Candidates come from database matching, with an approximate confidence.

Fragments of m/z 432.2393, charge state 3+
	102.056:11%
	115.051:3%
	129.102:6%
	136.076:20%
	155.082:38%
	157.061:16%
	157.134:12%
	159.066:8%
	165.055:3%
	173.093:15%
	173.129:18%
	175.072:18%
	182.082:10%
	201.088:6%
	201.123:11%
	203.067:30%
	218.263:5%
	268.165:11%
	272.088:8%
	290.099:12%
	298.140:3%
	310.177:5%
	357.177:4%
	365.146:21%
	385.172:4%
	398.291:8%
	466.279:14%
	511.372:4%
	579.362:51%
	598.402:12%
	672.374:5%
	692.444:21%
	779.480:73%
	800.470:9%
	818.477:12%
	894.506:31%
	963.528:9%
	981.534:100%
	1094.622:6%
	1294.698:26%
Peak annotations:
ion	m/z
y1	182.08
y2	310.18
y3	466.28
y4	579.36
y5	692.44
y6	779.48
y7	894.51
y8	981.53
y9	1094.62
b2	201.09
y8-H2O	963.53
a1	102.06
a2	173.09
prec	1294.70
internal IS-CO	173.13
internal SD-CO	175.07
internal IS	201.12
internal SD	203.07
internal SDS-H2O	272.09
internal SDS	290.10
internal LRK	398.29
internal LLRK	511.37
imm Y	136.08
Peptide: EAISDSLLRKY (prob. 99%)
Mods: none
Precursor mass error: +2.5 ppm
Explained intensity: 75%
Bonds covered: 9 of 10
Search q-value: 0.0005
Protein: ATP-dependent RNA helicase DHX33 (DHX33, Q9H6R0)
Position in protein: 178-188
Precursor neutral mass: 1293.696 Da

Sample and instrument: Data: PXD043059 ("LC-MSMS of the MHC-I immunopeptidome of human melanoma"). The specimen is from Homo sapiens. Recorded for this sample: extract: MHC class I immunoprecipitated peptides. The peptides were measured without protease digestion. Instrument | orbitrap.